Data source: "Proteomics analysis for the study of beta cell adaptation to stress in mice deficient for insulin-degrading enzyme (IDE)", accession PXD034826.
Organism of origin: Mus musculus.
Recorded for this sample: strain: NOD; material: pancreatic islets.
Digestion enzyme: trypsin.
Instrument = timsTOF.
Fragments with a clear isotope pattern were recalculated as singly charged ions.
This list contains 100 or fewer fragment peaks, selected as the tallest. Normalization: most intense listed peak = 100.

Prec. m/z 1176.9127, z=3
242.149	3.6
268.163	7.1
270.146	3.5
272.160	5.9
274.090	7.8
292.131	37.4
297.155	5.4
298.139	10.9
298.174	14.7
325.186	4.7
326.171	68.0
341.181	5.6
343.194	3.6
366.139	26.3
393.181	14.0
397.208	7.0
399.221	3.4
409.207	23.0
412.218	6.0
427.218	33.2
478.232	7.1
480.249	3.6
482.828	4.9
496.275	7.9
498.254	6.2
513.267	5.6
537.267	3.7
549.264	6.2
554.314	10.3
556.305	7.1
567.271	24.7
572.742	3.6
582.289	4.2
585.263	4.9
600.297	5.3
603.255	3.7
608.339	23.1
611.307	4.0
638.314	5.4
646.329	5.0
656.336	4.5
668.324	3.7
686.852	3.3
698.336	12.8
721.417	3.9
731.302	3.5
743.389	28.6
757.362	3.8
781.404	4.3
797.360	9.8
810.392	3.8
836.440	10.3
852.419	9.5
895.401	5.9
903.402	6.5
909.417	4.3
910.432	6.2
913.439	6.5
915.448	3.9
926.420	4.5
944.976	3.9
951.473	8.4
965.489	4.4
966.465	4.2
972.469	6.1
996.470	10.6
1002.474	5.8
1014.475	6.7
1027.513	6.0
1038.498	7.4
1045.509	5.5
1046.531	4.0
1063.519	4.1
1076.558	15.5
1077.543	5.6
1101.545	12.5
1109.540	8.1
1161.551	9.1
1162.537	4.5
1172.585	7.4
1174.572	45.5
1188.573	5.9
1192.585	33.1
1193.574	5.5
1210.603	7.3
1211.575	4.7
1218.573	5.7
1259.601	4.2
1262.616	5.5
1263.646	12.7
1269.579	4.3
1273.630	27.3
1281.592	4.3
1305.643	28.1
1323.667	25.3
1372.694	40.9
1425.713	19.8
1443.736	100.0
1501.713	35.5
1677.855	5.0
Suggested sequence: LASPSGSTSSGLEVVAPEVTSAPVSGPGILDDSATIC[Carbamidomethyl]
Reliability: 0.90
PTMs: carbamidomethylation on C37 | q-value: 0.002 | Protein match: Transcription intermediary factor 1-beta (Trim28, Q62318) | Organism: Mus musculus | Observed mass: 3527.716 Da | Specificity: one end was not made by the enzyme | Order taken from the database: L1-S3, P4-G6, T8-L12, P17-A22, P23-S25, P27-A34, I36-C37
Peak annotations:
m/z 268.163: internal VAP
m/z 272.160: b3
m/z 292.131: y2
m/z 298.139: internal APE
m/z 325.186: internal GPGI
m/z 326.171: internal PEV
m/z 341.181: internal PVSG
m/z 393.181: y3
m/z 397.208: internal VAPE
m/z 399.221: internal GLEV
m/z 427.218: internal PEVT
m/z 496.275: internal PGILD
m/z 513.267: b6
m/z 582.289: b7-H2O
m/z 600.297: b7
m/z 611.307: internal PGILDD
m/z 1027.513: b12-H2O
m/z 1045.509: b12
m/z 1161.551: y11
m/z 1174.572: b13
m/z 1218.573: y12
m/z 1273.630: b14
m/z 1372.694: b15
m/z 1425.713: b16-H2O
m/z 1443.736: b16
m/z 1501.713: y15